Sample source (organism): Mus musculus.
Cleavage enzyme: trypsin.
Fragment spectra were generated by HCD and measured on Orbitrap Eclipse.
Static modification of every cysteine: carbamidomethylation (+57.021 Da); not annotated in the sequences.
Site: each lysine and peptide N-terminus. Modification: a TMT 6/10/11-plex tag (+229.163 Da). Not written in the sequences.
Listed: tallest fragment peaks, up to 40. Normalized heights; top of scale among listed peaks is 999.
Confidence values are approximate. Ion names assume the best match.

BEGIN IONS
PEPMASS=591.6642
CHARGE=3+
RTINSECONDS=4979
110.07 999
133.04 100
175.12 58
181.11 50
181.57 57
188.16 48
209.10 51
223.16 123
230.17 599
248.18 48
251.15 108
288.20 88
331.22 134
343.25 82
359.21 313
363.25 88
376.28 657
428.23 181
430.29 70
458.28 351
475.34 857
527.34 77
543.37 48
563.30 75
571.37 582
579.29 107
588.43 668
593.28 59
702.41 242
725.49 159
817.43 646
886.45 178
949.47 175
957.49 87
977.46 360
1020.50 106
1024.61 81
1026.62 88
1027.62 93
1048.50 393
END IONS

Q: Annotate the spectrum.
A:
376.28	y1 +K
475.34	y2 +V
588.43	y3 +L
725.49	y4 +H
363.25	y4++
359.21	b1 +E
458.28	b2 +V
571.37	b3 +L
702.41	b4 +M
817.43	b5 +D
977.46	b6 +C
1048.50	b7 +A
593.28	b8++ +H
331.22	a1
430.29	a2
543.37	a3
949.47	a6
1020.50	a7
181.11	internal AH-CO
209.10	internal AH
223.16	internal HL-CO
251.15	internal HL
110.07	H immonium
133.04	C(cam) immonium
230.17	cleaved tag

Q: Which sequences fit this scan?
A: EVLMDCAHLVK 99%

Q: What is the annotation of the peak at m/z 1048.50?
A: The peak at m/z 1048.50 comes from b7, that is, the first 7 residues (EVLMDCA), charge 1+.

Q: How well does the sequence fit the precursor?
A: The calculated m/z is 591.6650, so the error is -1.3 ppm.